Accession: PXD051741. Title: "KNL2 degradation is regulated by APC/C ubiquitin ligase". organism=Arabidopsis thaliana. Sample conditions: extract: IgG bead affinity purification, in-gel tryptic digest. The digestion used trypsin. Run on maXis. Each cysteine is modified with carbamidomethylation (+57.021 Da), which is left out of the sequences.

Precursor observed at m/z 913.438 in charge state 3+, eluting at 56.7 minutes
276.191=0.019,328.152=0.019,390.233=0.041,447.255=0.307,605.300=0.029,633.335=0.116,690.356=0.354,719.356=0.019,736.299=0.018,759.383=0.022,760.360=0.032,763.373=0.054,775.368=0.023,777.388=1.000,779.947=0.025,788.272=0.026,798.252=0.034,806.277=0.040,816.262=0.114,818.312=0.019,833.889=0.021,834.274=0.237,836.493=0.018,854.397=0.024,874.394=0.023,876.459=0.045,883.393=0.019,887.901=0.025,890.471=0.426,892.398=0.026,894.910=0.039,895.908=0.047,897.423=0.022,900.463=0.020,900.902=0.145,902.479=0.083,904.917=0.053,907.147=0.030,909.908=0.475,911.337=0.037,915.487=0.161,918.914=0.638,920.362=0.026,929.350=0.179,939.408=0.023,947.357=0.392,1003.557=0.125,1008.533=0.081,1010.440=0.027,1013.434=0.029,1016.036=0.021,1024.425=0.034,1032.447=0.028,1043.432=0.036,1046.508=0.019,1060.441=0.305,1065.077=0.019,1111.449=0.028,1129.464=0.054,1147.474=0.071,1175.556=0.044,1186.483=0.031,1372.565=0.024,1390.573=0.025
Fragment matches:
- y8, 939.408
- y9, 1010.440
- b10, 1046.508
- b11, 1175.556
Peptide candidates:
1. IM(ox)SLIDSGNVEPTELLADM(ox)DSQISK - 60%
Precursor neutral mass: 2737.292 Da